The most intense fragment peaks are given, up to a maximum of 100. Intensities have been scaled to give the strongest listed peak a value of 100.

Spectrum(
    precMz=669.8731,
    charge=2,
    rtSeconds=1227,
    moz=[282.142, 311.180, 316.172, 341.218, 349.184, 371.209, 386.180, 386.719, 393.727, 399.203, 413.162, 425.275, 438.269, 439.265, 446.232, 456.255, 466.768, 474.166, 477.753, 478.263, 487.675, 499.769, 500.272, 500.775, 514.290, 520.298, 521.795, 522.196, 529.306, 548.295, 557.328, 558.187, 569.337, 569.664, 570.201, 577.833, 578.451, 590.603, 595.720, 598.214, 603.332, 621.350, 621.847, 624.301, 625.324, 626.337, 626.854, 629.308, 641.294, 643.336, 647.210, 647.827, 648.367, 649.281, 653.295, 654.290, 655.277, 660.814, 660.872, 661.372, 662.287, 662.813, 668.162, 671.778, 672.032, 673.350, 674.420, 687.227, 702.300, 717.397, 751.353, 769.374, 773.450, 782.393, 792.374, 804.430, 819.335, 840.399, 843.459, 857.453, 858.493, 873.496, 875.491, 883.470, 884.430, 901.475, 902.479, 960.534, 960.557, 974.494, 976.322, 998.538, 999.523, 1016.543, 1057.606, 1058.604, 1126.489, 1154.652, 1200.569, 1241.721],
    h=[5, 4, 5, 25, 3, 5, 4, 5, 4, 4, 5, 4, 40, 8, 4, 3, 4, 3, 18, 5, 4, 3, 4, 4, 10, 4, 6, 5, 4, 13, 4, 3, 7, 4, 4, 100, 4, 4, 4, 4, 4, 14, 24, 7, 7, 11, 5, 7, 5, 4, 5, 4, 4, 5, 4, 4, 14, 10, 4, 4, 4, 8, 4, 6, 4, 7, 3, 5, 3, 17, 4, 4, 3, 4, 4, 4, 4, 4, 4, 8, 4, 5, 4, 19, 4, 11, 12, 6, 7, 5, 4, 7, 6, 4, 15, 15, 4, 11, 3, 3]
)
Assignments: 282.142 -> b3 | 341.218 -> y3 | 438.269 -> y4 | 499.769 -> b10^2 | 500.272 -> b10^2 iso1 | 500.775 -> b10^2 iso2 | 520.298 -> y10-H2O^2 | 529.306 -> y10^2 | 548.295 -> b11^2 | 577.833 -> y11^2 | 621.350 -> y12^2 | 660.872 -> precursor-H2O^2 | 661.372 -> precursor-NH3^2 | 883.470 -> b9-H2O | 901.475 -> b9 | 902.479 -> b9 iso1 | 960.557 -> y9 | 998.538 -> b10 | 1057.606 -> y10 | 1058.604 -> y10 iso1 | 1154.652 -> y11
Candidate: PSPPPRPATPPPK
Conf.: near certain, 99%
Mods: none
Chemical formula: C62H99N17O16
Cleavages seen: 7 of 12
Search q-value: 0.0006
Peptide ends: one end was not made by the enzyme
Residues whose order the peaks leave open: P5-T9, P12-K13

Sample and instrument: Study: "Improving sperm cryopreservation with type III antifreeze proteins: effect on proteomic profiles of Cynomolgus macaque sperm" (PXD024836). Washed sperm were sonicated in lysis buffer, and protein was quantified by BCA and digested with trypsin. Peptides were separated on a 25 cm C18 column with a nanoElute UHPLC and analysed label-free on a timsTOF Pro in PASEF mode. Conditions of this sample: organism: Macaca fascicularis; material: sperm. Proteins were subjected to digestion with trypsin. Data acquired on timsTOF Pro.